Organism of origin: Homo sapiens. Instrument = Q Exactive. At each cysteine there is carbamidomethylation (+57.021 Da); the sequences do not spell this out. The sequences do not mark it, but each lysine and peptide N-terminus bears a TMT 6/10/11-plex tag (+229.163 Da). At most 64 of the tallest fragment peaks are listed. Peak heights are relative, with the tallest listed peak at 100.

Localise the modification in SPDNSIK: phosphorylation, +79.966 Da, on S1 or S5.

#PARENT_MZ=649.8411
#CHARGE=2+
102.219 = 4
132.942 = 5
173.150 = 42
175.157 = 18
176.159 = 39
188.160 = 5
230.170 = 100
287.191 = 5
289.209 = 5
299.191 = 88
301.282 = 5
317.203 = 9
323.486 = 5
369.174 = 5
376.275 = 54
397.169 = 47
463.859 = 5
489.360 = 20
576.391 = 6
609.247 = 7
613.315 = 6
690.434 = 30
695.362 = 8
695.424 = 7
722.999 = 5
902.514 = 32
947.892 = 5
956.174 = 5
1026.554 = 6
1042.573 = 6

S1 bears the modification, and the peptide is S[Phospho]PDNSIK. Judged by b1 at 397.169, y4 at 690.434 and y6 at 902.514, the fit is to S1 and not to S5.

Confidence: very strong
Interpreted peaks:
230.170: cleaved tag
369.174: a1
376.275: y1
397.169: b1
489.360: y2
576.391: y3
609.247: b3
690.434: y4
902.514: y6